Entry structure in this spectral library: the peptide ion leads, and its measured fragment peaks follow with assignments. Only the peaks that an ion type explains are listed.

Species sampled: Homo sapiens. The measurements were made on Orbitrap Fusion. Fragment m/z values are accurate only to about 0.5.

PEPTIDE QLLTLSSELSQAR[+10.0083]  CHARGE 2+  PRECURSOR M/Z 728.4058
185.18;15 y1
214.16;56 a2
224.18;26 b2-H2O
242.17;34 b2
256.19;7 y2
337.23;10 b3-H2O
338.20;15 b3-NH3
355.26;22 b3
356.24;7 b3 M+1
384.25;5 y3
438.28;10 b4-H2O
439.29;19 b4-NH3
440.24;7 b4-NH3 M+1
456.26;4 b4
471.23;14 y4
472.21;4 y4 M+1
584.35;19 y5
585.34;5 y5 M+1
713.40;13 y6
714.47;6 y6 M+1
719.58;22 prec-H2O++
800.42;34 y7
801.40;15 y7 M+1
869.38;7 y8-H2O
887.46;100 y8
888.43;46 y8 M+1
1000.47;48 y9
1001.45;29 y9 M+1
1083.49;6 y10-H2O
1101.55;72 y10
1102.50;47 y10 M+1
1196.60;6 y11-H2O
1214.56;58 y11
1215.54;44 y11 M+1
Assignment confidence: 99%

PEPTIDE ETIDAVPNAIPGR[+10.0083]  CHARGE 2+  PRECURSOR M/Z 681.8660
185.12;8 y1
213.08;9 b2-H2O
231.07;5 b2
321.19;7 y3-H2O
326.23;6 b3-H2O
339.19;25 y3
367.92;9 y7++
441.15;15 b4-H2O
452.20;4 y4
459.13;3 b4
512.21;9 b5-H2O
523.32;3 y5
530.14;4 b5
637.34;3 y6
734.40;100 y7
735.39;32 y7 M+1
833.44;12 y8
834.43;4 y8 M+1
904.46;9 y9
905.49;4 y9 M+1
1019.45;15 y10
1020.45;9 y10 M+1
1132.53;4 y11
Assignment confidence: 99%

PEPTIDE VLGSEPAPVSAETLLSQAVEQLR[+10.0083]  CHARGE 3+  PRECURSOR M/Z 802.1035
185.14;57 y1
213.16;31 b2
242.13;15 a3
298.21;16 y2
426.25;26 y3
468.24;19 b5-H2O
486.22;16 b5
555.31;37 y4
556.24;17 y4 M+1
654.32;57 y5 or b7
725.38;61 y6
726.39;21 y6 M+1
850.34;16 b9
853.38;40 y7
854.40;16 y7 M+1
923.42;15 y8-NH3
940.44;100 y8
941.44;51 y8 M+1
1008.51;15 b11
1035.56;47 y9-H2O
1036.55;82 y9-NH3
1037.54;48 y9-NH3 M+1
1053.50;57 y9
1054.46;33 y9 M+1
1166.64;15 y10
1267.59;13 y11
Assignment confidence: 99%